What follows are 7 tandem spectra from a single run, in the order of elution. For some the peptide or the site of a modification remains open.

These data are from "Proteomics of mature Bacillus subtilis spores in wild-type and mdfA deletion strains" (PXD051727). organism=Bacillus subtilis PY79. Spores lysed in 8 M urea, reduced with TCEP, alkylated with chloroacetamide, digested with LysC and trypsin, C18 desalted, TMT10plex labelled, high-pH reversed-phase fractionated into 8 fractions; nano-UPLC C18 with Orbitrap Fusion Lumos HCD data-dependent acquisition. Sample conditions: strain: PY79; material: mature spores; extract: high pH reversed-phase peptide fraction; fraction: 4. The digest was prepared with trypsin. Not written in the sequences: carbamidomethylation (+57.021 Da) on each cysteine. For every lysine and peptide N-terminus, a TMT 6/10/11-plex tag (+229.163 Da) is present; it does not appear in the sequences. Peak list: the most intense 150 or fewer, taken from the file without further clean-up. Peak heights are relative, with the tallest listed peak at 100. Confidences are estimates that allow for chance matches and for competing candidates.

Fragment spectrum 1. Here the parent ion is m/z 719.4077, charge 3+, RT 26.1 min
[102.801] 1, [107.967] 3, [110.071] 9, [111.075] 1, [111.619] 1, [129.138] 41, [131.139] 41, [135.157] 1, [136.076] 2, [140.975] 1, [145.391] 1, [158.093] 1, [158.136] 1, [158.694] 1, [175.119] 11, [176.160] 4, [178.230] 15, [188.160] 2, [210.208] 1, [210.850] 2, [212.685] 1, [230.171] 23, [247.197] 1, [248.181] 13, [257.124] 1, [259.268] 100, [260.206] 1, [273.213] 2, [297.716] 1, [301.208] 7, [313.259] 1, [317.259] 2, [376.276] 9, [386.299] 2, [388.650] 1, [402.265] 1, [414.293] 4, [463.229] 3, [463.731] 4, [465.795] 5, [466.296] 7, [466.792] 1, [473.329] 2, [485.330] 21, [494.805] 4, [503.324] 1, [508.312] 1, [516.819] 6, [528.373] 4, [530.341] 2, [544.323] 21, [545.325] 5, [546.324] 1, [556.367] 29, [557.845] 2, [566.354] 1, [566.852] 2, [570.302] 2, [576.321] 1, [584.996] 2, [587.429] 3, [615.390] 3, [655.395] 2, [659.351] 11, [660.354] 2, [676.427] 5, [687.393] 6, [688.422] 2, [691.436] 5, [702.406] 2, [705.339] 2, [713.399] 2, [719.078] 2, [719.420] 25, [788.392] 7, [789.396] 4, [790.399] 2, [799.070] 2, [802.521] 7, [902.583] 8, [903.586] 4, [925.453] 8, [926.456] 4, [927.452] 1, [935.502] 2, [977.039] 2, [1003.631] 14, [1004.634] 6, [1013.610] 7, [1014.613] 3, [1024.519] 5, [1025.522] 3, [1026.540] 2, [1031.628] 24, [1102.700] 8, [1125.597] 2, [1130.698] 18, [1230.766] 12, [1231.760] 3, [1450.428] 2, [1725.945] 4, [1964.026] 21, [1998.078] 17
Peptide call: KTNQTVVHEDNAAIR at M+2
Conf.: 0.99
Mods: only the fixed ones | Intensity explained: 44% | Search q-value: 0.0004 | Protein: Large ribosomal subunit protein uL30 (rpmD, P19947) | Taxon: Bacillus subtilis | Neutral mass: 2155.201 Da (M+2 peak)
Identified fragments: 129.138 is tag reporter | 131.139 is tag reporter | 1031.628 is b5 | 230.171 is cleaved tag | 544.323 is y5 | 1130.698 is b6 | 1003.631 is a5 | 175.119 is y1 | 659.351 is y6 | 110.071 is Imm-H | 925.453 is y8 | 1102.700 is a6 | 802.521 is b3 | 1013.610 is b5-H2O | 466.296 is b4++ isotope | 788.392 is y7 | 1004.634 is a5 isotope | 1024.519 is y9 | 545.325 is y5 isotope | 465.795 is b4++ | 926.456 is y8 isotope | 463.731 is y8++ isotope | 789.396 is y7 isotope | 1025.522 is y9 isotope | 587.429 is b1 | 615.390 is b7++ | 1014.613 is b5-H2O isotope | 463.229 is y8++ | 660.354 is y6 isotope | 790.399 is y7 2nd isotope | 158.093 is y1-NH3 | 257.124 is internal NAA | 927.452 is y8 2nd isotope | 546.324 is y5 2nd isotope | 111.075 is Imm-H isotope

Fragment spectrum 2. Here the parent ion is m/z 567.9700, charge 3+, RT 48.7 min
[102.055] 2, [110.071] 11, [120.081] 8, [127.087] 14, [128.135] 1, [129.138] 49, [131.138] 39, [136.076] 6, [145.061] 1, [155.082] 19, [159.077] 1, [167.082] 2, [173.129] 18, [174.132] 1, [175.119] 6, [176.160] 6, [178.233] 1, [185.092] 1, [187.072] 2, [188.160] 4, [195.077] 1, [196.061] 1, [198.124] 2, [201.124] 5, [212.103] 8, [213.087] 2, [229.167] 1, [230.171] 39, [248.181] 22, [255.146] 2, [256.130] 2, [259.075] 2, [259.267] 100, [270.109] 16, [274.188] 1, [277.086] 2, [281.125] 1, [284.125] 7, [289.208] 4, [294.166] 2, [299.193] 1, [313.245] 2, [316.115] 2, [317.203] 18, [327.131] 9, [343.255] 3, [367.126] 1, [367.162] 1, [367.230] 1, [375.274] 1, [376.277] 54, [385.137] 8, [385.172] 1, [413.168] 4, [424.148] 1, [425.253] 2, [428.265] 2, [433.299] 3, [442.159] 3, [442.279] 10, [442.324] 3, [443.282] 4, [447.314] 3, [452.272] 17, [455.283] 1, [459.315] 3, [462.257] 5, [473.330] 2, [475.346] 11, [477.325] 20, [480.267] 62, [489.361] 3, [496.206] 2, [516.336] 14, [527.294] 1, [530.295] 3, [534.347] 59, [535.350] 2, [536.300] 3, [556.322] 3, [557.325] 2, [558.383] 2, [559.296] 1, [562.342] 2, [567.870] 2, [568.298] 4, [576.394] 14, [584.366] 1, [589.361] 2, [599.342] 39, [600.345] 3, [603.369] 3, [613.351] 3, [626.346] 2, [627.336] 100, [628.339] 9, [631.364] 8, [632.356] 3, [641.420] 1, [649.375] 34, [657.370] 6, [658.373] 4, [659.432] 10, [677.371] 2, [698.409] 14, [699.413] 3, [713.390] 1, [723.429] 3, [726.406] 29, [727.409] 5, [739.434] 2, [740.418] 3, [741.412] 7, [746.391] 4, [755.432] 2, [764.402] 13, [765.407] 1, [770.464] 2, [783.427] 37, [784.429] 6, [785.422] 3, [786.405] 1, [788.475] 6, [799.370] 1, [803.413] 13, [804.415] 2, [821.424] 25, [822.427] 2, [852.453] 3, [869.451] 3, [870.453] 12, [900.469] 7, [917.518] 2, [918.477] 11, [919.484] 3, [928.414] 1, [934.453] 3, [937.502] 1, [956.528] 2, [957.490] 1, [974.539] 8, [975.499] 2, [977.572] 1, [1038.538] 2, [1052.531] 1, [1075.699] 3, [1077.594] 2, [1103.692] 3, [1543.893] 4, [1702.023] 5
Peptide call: SYFVGPGDN[+0.9840]GTK at M+1
Conf.: 0.90
Mods: deamidation on N9 | Intensity explained: 66% | Protein: Non-homologous end joining protein Ku (ku, O34859) | Taxon: Bacillus subtilis | Neutral mass: 1700.888 Da (M+1 peak)
Identified fragments: 627.336 is b3 | 480.267 is b2 | 534.347 is y3 | 376.277 is y1 | 129.138 is tag reporter | 599.342 is a3 | 230.171 is cleaved tag | 131.138 is tag reporter | 783.427 is b5 | 649.375 is y4 | 726.406 is b4 | 821.424 is y6 | 477.325 is y2 | 155.082 is internal GP | 317.203 is b1 | 452.272 is a2 | 270.109 is internal PGD | 516.336 is y3-H2O | 698.409 is a4 | 127.087 is internal GP-CO | 764.402 is y5 | 803.413 is y6-H2O | 918.477 is y7 | 327.131 is internal GPGD | 628.339 is b3 isotope | 120.081 is Imm-F | 385.137 is internal PGDN[+0.9840] | 212.103 is internal GPG | 631.364 is y4-H2O | 900.469 is y7-H2O | 784.429 is b5 isotope | 136.076 is Imm-Y | 727.409 is b4 isotope | 462.257 is b2-H2O | 746.391 is y5-H2O | 289.208 is a1 | 919.484 is y7 isotope | 600.345 is a3 isotope | 442.159 is internal PGDN[+0.9840]G | 699.413 is a4 isotope | 459.315 is y2-H2O | 804.415 is y6-H2O isotope | 975.499 is y8 | 822.427 is y6 isotope | 535.350 is y3 isotope | 755.432 is a5 | 937.502 is b7 | 128.135 is tag reporter | 765.407 is y5 isotope | 159.077 is internal GT | 1052.531 is b8 | 957.490 is y8-H2O

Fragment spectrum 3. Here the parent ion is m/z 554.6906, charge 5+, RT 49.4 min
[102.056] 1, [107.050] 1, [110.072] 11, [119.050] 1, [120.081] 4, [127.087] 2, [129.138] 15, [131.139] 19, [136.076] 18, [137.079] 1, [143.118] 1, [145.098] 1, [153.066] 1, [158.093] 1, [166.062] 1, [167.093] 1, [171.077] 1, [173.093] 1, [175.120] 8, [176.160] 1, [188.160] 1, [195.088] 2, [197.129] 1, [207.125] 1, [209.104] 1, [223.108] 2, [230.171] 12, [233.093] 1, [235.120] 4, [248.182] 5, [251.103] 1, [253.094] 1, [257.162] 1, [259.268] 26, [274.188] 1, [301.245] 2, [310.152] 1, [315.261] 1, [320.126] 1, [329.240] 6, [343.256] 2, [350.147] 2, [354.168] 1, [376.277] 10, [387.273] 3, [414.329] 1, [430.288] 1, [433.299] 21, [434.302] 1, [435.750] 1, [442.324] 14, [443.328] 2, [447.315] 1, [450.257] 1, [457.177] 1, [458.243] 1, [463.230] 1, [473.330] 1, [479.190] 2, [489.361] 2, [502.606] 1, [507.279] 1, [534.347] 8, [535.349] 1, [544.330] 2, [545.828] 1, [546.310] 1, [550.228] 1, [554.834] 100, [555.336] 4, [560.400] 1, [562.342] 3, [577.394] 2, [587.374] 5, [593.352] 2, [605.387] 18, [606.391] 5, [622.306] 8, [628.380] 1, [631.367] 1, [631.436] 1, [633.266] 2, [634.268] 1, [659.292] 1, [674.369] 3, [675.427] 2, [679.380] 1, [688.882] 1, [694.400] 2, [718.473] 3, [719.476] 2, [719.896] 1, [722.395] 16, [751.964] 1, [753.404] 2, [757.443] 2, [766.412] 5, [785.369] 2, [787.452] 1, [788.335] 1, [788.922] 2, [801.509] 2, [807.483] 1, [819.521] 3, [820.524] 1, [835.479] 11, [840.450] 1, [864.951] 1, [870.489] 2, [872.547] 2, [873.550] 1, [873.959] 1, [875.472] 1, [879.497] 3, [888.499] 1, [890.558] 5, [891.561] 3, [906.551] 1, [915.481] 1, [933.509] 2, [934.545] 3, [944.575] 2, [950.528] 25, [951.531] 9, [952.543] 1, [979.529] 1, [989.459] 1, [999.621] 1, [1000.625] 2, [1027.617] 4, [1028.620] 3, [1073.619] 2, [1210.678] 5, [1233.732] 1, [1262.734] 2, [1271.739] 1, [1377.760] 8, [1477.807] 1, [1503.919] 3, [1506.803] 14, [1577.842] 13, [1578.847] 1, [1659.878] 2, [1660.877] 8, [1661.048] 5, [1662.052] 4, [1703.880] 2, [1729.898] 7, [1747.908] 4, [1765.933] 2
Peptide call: VLYITAHPHDEATSYSM[+15.9949]ATGK at M+3
Conf.: 0.99
Mods: oxidation on M17 | Intensity explained: 37% | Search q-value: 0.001 | Protein: FMN-dependent NADH:quinone oxidoreductase 2 (azoR2, O32224) | Taxon: Bacillus subtilis | Neutral mass: 2768.417 Da (M+3 peak)
Identified fragments: 433.299 is y2 | 131.139 is tag reporter | 136.076 is Imm-Y | 605.387 is b3 | 129.138 is tag reporter | 442.324 is b2 | 230.171 is cleaved tag | 110.072 is Imm-H | 376.277 is y1 | 534.347 is y3 | 1660.877 is b13-H2O isotope | 329.240 is b1 | 587.374 is b3-H2O | 606.391 is b3 isotope | 890.558 is b6 | 1027.617 is b7 | 718.473 is b4 | 819.521 is b5 | 1028.620 is b7 isotope | 891.561 is b6 isotope | 872.547 is b6-H2O | 479.190 is internal PHDE | 301.245 is a1 | 350.147 is internal PHD | 801.509 is b5-H2O | 1659.878 is b13-H2O | 443.328 is b2 isotope | 1000.625 is a7 isotope | 577.394 is a3 | 788.922 is b12++ | 719.476 is b4 isotope | 753.404 is b11++ | 688.882 is b10++ | 310.152 is internal TAH | 535.349 is y3 isotope | 137.079 is Imm-Y isotope | 320.126 is internal M[+15.9949]AT | 434.302 is y2 isotope | 102.056 is Imm-E | 631.367 is b9++ | 550.228 is internal PHDEA | 502.606 is b11+++ | 873.550 is b6-H2O isotope | 820.524 is b5 isotope | 999.621 is a7 | 414.329 is a2 | 873.959 is b14-H2O++

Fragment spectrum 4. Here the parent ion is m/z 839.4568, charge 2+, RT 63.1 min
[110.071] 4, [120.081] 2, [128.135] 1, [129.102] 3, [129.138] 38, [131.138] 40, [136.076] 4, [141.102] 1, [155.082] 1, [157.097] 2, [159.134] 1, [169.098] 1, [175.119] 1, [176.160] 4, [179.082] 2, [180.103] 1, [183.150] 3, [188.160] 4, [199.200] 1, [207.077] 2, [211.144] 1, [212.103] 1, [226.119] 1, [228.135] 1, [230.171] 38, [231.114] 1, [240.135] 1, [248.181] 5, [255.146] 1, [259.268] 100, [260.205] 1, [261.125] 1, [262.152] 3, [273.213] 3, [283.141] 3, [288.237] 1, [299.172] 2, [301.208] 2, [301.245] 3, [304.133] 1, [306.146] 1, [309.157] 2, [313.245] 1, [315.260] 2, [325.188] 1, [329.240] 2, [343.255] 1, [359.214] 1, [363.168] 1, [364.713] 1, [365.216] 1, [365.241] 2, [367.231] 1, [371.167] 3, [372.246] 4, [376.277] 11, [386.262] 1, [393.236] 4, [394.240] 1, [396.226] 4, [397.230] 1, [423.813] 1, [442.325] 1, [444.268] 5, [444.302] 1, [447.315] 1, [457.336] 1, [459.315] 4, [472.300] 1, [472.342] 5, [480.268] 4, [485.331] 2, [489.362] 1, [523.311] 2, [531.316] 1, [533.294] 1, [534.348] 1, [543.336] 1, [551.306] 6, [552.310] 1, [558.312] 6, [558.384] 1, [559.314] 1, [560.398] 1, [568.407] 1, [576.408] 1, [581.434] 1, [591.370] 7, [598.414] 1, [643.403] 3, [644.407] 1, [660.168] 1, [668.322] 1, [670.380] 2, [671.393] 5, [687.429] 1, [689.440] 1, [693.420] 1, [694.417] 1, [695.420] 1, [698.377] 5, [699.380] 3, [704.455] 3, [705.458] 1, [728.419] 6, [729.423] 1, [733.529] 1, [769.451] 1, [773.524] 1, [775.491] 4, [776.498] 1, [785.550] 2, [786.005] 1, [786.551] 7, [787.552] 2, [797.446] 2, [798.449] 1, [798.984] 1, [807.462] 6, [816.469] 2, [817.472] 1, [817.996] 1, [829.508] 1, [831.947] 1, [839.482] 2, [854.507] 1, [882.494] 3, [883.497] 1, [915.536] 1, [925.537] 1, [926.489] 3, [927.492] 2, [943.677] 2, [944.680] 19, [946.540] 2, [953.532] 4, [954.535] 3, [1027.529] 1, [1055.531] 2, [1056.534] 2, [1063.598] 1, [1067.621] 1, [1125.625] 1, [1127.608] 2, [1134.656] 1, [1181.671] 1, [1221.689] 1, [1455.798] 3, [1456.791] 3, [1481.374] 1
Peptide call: YSAFVEEVM[+15.9949]K at M+1
Conf.: 0.90
Mods: oxidation on M9 | Intensity explained: 37% | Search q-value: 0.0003 | Protein: Penicillin-binding protein 1A/1B (ponA, P39793) | Taxon: Bacillus subtilis | Neutral mass: 1676.899 Da (M+1 peak)
Identified fragments: 131.138 is tag reporter | 129.138 is tag reporter | 230.171 is cleaved tag | 376.277 is y1 | 551.306 is b3 | 698.377 is b4 | 459.315 is y2-CH4SO | 480.268 is b2 | 393.236 is b1 | 136.076 is Imm-Y | 699.380 is b4 isotope | 926.489 is b6 | 797.446 is b5 | 1055.531 is b7 | 1056.534 is b7 isotope | 365.241 is a1 | 927.492 is b6 isotope | 120.081 is Imm-F | 816.469 is y5-CH4SO | 670.380 is a4 | 523.311 is y2 | 798.449 is b5 isotope | 915.536 is y6-CH4SO | 1027.529 is a7 | 558.384 is y3-CH4SO | 769.451 is a5 | 552.310 is b3 isotope | 687.429 is y4-CH4SO | 533.294 is b3-H2O | 128.135 is tag reporter | 817.472 is y5-CH4SO isotope | 394.240 is b1 isotope

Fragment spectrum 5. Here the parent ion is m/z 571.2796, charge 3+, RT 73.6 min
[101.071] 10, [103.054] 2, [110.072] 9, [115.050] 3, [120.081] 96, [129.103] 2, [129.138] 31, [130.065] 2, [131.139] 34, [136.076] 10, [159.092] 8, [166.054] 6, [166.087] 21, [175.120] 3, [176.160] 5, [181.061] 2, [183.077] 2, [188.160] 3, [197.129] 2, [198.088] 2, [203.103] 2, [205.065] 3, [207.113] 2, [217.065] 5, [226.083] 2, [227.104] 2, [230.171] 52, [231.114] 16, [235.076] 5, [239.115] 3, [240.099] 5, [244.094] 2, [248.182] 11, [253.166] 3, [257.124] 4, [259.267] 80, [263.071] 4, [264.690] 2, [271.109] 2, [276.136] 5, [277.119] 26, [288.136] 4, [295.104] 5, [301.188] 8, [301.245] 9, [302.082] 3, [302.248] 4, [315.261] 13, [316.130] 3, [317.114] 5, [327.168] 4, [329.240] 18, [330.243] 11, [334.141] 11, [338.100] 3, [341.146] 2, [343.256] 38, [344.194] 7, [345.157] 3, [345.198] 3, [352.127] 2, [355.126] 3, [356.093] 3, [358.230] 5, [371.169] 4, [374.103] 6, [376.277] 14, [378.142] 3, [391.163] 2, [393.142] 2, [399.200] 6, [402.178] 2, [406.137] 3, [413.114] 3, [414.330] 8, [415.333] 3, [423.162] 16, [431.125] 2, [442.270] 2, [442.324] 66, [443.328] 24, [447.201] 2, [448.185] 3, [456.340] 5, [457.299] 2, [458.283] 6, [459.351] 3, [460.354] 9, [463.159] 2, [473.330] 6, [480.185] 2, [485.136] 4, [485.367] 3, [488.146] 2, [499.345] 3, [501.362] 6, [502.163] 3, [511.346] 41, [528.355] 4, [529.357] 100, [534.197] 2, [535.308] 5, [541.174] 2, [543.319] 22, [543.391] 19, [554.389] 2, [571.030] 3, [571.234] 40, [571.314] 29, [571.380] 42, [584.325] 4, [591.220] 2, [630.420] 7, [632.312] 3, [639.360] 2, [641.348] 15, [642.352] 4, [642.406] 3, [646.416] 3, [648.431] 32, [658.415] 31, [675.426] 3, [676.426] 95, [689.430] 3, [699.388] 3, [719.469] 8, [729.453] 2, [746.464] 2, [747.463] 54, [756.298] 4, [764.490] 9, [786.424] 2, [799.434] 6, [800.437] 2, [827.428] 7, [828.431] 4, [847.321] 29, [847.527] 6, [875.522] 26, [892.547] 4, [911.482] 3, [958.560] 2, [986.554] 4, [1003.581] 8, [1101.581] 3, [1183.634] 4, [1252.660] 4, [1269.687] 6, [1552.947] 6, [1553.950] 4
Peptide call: LVSFAQQNM[+15.9949]GGGQ[-17.0265]F
Conf.: 0.40
Not ruled out: LVSFAQQN[-17.0265]M[+15.9949]GGGQF [0.15]
Neutral mass: 1710.817 Da
Identified fragments for the first candidate: 529.357 is b3 | 120.081 is Imm-F | 676.426 is b4 | 442.324 is b2 | 747.463 is b5 | 230.171 is cleaved tag | 511.346 is b3-H2O | 343.256 is b1 | 131.139 is tag reporter | 648.431 is a4 | 129.138 is tag reporter | 658.415 is b4-H2O | 277.119 is y2 | 875.522 is b6 | 443.328 is b2 isotope | 166.087 is y1 | 315.261 is a1 | 334.141 is y3 | 101.071 is Imm-Q | 1003.581 is b7 | 414.330 is a2 | 719.469 is a5 | 501.362 is a3 | 847.527 is a6 | 317.114 is y3-NH3 | 986.554 is b7-NH3 | 257.124 is internal QQ | 371.169 is internal QQN | 205.065 is internal M[+15.9949]G | 316.130 is y3-H2O | 448.185 is y5 | 115.050 is internal GG | 415.333 is a2 isotope | 391.163 is y4 | 226.083 is internal GGQ[-17.0265] | 729.453 is b5-H2O

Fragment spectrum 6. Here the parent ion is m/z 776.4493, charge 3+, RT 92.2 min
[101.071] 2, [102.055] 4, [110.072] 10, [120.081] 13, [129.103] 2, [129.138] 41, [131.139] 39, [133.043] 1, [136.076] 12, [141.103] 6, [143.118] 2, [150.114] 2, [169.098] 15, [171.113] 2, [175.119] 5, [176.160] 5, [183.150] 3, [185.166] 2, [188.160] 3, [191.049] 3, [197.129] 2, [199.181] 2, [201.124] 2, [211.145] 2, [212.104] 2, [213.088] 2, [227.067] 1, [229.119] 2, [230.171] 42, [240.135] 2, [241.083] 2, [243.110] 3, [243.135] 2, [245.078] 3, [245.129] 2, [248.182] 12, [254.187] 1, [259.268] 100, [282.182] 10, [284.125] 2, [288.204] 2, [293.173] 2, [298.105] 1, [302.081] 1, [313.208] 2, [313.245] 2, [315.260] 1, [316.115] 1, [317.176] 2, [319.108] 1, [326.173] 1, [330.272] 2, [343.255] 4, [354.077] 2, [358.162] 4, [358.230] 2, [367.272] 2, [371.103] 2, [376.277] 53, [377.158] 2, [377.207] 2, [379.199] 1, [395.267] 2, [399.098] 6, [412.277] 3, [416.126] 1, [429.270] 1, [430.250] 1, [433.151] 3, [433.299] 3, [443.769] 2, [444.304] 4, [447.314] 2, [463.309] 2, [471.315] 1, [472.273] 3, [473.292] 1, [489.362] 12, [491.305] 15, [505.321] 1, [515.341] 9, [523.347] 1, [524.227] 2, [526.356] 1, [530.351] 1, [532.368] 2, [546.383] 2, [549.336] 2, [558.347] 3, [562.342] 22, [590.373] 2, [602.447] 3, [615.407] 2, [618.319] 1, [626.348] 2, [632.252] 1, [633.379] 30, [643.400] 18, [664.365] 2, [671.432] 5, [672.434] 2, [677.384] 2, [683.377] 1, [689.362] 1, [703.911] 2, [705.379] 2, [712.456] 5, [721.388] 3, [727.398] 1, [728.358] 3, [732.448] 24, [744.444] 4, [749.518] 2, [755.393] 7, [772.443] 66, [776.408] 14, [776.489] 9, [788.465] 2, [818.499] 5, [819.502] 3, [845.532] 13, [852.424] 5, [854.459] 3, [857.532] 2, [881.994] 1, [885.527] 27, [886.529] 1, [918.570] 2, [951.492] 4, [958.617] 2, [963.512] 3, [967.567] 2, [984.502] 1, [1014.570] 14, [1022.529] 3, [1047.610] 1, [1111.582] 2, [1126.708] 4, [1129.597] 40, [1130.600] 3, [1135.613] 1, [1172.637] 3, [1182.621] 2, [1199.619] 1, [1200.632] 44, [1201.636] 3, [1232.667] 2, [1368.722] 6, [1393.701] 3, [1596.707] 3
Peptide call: LTAQEIEDAPAIIVAADK at M+1
Conf.: 0.99
Mods: only the fixed ones | Intensity explained: 61% | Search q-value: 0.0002 | Protein: PTS system fructose-specific EIIABC component (fruA, P71012) | Taxon: Bacillus subtilis | Neutral mass: 2326.326 Da (M+1 peak)
Identified fragments: 772.443 is b5 | 376.277 is y1 | 1200.632 is b9 | 230.171 is cleaved tag | 129.138 is tag reporter | 1129.597 is b8 | 131.139 is tag reporter | 633.379 is y4 | 885.527 is b6 | 732.448 is y5 | 562.342 is y3 | 643.400 is b4 | 491.305 is y2 | 169.098 is internal AP | 1014.570 is b7 | 845.532 is y6 | 282.182 is internal PAI | 515.341 is b3 | 141.103 is internal AP-CO | 1368.722 is b11 | 343.255 is b1 | 1126.708 is y9 | 102.055 is Imm-E | 358.162 is internal IED | 444.304 is b2 | 744.444 is a5 | 1201.636 is b9 isotope | 1130.600 is b8 isotope | 245.078 is internal ED | 1172.637 is a9 | 1182.621 is b9-H2O | 143.118 is internal VA-CO | 171.113 is internal VA | 243.135 is internal EI | 240.135 is internal APA | 284.125 is internal DAP | 590.373 is y10-H2O++ | 615.407 is a4 | 395.267 is internal PAII | 101.071 is Imm-Q | 958.617 is y7 | 1111.582 is b8-H2O | 857.532 is a6 | 315.260 is a1 | 227.067 is internal ED-H2O | 316.115 is internal EDA | 298.105 is internal EDA-H2O | 473.292 is y2-H2O | 886.529 is b6 isotope

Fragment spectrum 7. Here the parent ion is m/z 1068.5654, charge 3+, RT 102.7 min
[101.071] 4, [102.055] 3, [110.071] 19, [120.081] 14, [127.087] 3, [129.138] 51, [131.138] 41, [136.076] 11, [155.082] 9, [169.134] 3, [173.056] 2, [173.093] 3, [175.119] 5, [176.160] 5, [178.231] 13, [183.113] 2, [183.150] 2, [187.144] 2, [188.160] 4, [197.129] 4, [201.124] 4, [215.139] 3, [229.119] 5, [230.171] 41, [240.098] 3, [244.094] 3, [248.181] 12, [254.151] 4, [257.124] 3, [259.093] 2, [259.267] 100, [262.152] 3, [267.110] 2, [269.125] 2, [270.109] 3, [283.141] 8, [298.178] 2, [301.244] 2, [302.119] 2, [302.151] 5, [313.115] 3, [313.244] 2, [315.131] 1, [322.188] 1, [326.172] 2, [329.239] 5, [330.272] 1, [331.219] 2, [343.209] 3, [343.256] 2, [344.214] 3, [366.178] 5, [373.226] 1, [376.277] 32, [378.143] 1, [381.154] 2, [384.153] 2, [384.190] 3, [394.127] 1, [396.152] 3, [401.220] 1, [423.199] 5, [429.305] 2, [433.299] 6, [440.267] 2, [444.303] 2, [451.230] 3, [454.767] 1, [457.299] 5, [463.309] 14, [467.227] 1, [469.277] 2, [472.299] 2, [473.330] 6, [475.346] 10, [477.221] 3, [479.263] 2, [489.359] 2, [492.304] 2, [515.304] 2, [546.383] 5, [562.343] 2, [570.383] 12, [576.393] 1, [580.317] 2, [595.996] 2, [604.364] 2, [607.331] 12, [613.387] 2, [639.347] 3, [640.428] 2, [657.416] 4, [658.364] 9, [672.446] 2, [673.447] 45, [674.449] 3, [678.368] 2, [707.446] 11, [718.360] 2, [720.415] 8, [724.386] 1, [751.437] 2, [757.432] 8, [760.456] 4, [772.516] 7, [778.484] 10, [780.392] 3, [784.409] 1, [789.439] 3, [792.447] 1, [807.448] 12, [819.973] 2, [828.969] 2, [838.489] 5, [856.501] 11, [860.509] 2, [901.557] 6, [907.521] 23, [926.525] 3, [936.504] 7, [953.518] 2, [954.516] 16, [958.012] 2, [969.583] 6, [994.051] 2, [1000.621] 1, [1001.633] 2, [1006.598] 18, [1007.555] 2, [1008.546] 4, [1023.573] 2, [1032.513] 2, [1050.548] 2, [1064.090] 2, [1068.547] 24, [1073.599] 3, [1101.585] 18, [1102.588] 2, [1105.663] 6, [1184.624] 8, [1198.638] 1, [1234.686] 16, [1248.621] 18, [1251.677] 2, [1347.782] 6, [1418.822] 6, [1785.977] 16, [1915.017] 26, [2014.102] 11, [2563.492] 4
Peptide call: VYDLSFFM[+15.9949]PGQTIEAEEVEVPISK at M+1
Conf.: 0.98
Mods: oxidation on M8 | Intensity explained: 40% | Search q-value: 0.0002 | Protein: Uncharacterized protein YqbN (yqbN, P45930) | Taxon: Bacillus subtilis | Neutral mass: 3202.674 Da (M+1 peak)
Identified fragments: 129.138 is tag reporter | 673.447 is y4 | 230.171 is cleaved tag | 131.138 is tag reporter | 376.277 is y1 | 1248.621 is b8 | 1101.585 is b7 | 954.516 is b6 | 463.309 is y2 | 120.081 is Imm-F | 807.448 is b5 | 607.331 is b3 | 136.076 is Imm-Y | 283.141 is internal PGQ | 1184.624 is b8-CH4SO | 720.415 is b4 | 772.516 is y5 | 936.504 is b6-H2O | 901.557 is y6 | 329.239 is b1 | 101.071 is Imm-Q | 674.449 is y4 isotope | 926.525 is a6 | 789.439 is b5-H2O | 384.190 is internal PGQT | 102.055 is Imm-E | 492.304 is b2 | 298.178 is internal PIS | 1102.588 is b7 isotope | 326.172 is internal EVP | 302.119 is internal M[+15.9949]PG | 301.244 is a1 | 1001.633 is y7 isotope | 1000.621 is y7 | 576.393 is y3